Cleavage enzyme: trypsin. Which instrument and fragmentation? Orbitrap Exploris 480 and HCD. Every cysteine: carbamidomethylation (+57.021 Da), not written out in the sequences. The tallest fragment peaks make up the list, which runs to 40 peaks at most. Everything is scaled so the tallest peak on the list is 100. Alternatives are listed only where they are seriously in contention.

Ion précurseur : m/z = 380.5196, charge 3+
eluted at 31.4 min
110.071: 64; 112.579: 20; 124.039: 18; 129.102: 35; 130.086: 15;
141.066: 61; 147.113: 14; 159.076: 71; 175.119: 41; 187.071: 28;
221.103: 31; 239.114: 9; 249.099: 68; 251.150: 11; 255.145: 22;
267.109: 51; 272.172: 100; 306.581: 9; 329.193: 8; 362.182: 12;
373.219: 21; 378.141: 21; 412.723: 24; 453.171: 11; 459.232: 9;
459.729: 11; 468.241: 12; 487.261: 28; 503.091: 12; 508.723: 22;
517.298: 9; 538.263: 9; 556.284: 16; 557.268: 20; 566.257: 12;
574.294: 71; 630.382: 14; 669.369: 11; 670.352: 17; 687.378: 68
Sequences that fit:
#1 GEEHLSNTPR 99%
Modifications: none; Calculated monoisotopic mass: 1138.5367 Da; Error: +0.2 ppm; Share of listed intensity explained: 71%; Protein match: Glutamate--tRNA ligase (gltX, A0A857DG48); Residues: 213-222; Order not shown by the fragments: G1-E2
Fragment matches:
  175.119 y1
  272.172 y2
  373.219 y3
  487.261 y4
  574.294 y5
  687.378 y6
  412.723 y7++
  187.071 b2
  453.171 b4
  566.257 b5
  255.145 y2-NH3
  556.284 y5-H2O
  557.268 y5-NH3
  669.369 y6-H2O
  670.352 y6-NH3
  468.241 y8-H2O++
  159.076 a2
  538.263 a5
  239.114 EH-CO internal
  249.099 EH-H2O internal
  251.150 HL internal
  267.109 EH internal
  110.071 imm. H